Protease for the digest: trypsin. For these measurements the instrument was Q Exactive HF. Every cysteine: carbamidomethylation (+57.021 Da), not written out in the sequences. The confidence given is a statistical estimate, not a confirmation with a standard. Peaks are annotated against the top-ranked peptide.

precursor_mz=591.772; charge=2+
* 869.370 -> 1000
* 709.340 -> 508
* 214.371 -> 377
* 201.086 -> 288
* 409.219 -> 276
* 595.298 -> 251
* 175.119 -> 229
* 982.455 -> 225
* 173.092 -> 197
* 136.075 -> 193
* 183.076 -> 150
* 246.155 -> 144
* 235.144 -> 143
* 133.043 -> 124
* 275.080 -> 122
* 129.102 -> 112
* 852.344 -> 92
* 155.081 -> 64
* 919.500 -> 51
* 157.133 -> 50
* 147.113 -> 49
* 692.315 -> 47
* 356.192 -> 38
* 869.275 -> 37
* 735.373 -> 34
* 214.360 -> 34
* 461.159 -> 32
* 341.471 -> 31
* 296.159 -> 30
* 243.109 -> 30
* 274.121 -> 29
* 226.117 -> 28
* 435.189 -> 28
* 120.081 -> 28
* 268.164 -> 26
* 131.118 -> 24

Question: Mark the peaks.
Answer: y1 (175.119); y2 (246.155); y3 (409.219); y4 (595.298); y5 (709.340); y6 (869.370); y6^2 (435.189); y7 (982.455); b2 (201.086); y5-NH3 (692.315); y6-NH3 (852.344); b2-H2O (183.076); b3-H2O (296.159); a2 (173.092); int IC (274.121); int CN (275.080); int CNW (461.159); imm C(cam) (133.043); imm Y (136.075)

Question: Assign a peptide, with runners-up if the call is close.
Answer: EAICNWYAR
Chance of being right: 0.99

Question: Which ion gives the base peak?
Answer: m/z 869.370 is y6: the last 6 residues (CNWYAR), charge 1+.

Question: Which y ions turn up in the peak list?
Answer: y1, y2, y3, y4, y5, y6 and y7.

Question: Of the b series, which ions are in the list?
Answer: b2.

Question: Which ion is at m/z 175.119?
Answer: m/z 175.119 is due to y1, that is, the last residue (R), charge 1+.